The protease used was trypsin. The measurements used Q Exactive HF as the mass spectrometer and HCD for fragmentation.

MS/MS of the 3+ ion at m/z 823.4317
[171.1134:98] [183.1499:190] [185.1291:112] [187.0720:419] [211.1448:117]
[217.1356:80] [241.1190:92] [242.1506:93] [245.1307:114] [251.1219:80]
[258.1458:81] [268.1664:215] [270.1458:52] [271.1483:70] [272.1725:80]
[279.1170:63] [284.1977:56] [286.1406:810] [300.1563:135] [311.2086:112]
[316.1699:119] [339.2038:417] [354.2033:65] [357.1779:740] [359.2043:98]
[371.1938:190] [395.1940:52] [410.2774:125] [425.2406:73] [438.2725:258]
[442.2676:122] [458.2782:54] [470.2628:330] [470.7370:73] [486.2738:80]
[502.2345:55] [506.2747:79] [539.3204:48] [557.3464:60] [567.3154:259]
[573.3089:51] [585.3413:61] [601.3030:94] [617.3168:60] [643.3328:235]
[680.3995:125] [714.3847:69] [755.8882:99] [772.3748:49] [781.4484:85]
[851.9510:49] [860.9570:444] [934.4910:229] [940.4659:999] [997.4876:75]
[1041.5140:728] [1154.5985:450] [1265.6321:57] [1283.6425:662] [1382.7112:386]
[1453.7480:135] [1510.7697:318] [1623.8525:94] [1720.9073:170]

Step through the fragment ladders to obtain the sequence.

Taking the precursor at m/z 823.4317 with its charge of 3+, we get a neutral mass of 2467.273 Da.

Starting from water plus a proton (19.018), the y series reads from the C-terminus:
y2 272.1725: +253.1547 = a gap that may be P + R (this step gives no order)
y3 359.2043: +87.0318 = S
y4 506.2747: +147.0704 = F
y5 643.3328: +137.0581 = H
y6 772.3748: +129.0420 = E
y8 940.4659: +168.0911 = a gap that may be A + P (this step gives no order)
y9 1041.5140: +101.0481 = T
y10 1154.5985: +113.0845 = L/I
y11 1283.6425: +129.0440 = E
y12 1382.7112: +99.0687 = V
y13 1453.7480: +71.0368 = A
y14 1510.7697: +57.0217 = G
y15 1623.8525: +113.0828 = L/I
y16 1720.9073: +97.0548 = P
MH+ - last y ion: 747.37 = an unresolved gap

Take a proton (1.007) as the start and read the b series from the N-terminus:
b? 187.0720: +186.0647 = a gap that may be W, or A + D, or E + G (this step gives no order)
b? 286.1406: +99.0686 = V
b? 357.1779: +71.0373 = A
b? 470.2628: +113.0849 = L/I
b? 601.3030: +131.0402 = M

Joining the ladders at b 601.3030 and y 1720.9073: 147.08 = F

From these steps alone: <gap 186.0647>VALMFPLGAVELT<gap 168.0911>EHFS<gap 253.1547>. Each L may be isoleucine.

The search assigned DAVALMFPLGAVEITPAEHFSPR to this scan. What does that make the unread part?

DA weighs 186.064, for the gap of 186.0647.
PA weighs 168.090, for the gap of 168.0911.
PR weighs 253.154, for the gap of 253.1547.
The peptide's calculated mass is 2467.257 Da.

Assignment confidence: 0.99
Ion assignments:
| m/z | ion |
|---|---|
| 171.1134 | internal-AV |
| 183.1499 | internal-PL-CO |
| 185.1291 | internal-AL |
| 187.0720 | b2 |
| 211.1448 | internal-PL |
| 217.1356 | internal-LM-CO |
| 242.1506 | internal-AVA |
| 245.1307 | internal-LM |
| 251.1219 | internal-MF-CO |
| 258.1458 | a3 |
| 268.1664 | internal-PLG |
| 270.1458 | internal-TPA |
| 272.1725 | y2 |
| 279.1170 | internal-MF |
| 284.1977 | internal-VAL |
| 286.1406 | b3 |
| 300.1563 | internal-AVE |
| 316.1699 | internal-ALM |
| 339.2038 | internal-PLGA |
| 357.1779 | b4 |
| 359.2043 | y3 |
| 438.2725 | internal-PLGAV |
| 442.2676 | a5 |
| 470.2628 | b5 |
| 470.7370 | y8^2 |
| 506.2747 | y4 |
| 567.3154 | internal-PLGAVE |
| 573.3089 | a6 |
| 601.3030 | b6 |
| 643.3328 | y5 |
| 755.8882 | y14^2 |
| 772.3748 | y6 |
| 851.9510 | y16-H2O^2 |
| 860.9570 | y16^2 |
| 934.4910 | y17^2 |
| 940.4659 | y8 |
| 1041.5140 | y9 |
| 1154.5985 | y10 |
| 1265.6321 | y11-H2O |
| 1283.6425 | y11 |
| 1382.7112 | y12 |
| 1453.7480 | y13 |
| 1510.7697 | y14 |
| 1623.8525 | y15 |
| 1720.9073 | y16 |